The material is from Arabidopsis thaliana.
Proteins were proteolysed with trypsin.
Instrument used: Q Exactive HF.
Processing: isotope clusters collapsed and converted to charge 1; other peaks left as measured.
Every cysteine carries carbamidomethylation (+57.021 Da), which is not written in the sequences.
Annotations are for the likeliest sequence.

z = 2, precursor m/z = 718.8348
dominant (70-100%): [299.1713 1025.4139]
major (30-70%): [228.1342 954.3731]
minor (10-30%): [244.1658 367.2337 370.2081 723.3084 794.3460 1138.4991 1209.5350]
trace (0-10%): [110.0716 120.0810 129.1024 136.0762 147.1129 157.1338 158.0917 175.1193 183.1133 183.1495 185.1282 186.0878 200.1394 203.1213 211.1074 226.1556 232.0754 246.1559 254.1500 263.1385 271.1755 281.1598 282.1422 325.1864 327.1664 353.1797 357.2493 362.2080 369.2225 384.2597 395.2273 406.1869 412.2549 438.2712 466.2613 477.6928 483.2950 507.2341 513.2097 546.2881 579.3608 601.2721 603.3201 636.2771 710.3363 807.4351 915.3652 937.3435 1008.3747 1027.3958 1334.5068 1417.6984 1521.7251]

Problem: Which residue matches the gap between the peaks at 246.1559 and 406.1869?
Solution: The residue mass of cysteine (C) with carbamidomethylation is 160.0306, which matches the gap of 160.0310.

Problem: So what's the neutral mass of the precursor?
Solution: By the relation M = (m/z − 1.00728) × 2, M is 1435.655 Da.

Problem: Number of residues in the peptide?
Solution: 13 residues.

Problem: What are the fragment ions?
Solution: y1 (175.1193) | y2 (246.1559) | y3 (406.1869) | y4 (507.2341) | y5 (636.2771) | y6 (723.3084) | y7 (794.3460) | y8 (954.3731) | y8++ (477.6928) | y9 (1025.4139) | y9++ (513.2097) | y10 (1138.4991) | y11 (1209.5350) | b2 (228.1342) | b3 (299.1713) | b4 (412.2549) | b5 (483.2950) | y1-NH3 (158.0917) | y8-NH3 (937.3435) | b2-NH3 (211.1074) | b3-H2O (281.1598) | b3-NH3 (282.1422) | b4-NH3 (395.2273) | b5-NH3 (466.2613) | a2 (200.1394) | a3 (271.1755) | a4 (384.2597) | internal AI-CO (157.1338) | internal AI (185.1282) | internal NA (186.0878) | internal AC (232.0754) | internal NAIA (370.2081)

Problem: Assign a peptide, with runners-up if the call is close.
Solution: LNAIACASETCAR
Match confidence: secure
Runners-up: none found

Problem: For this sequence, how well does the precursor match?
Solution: That is an error of +0.2 ppm, since the calculated m/z is 718.8347.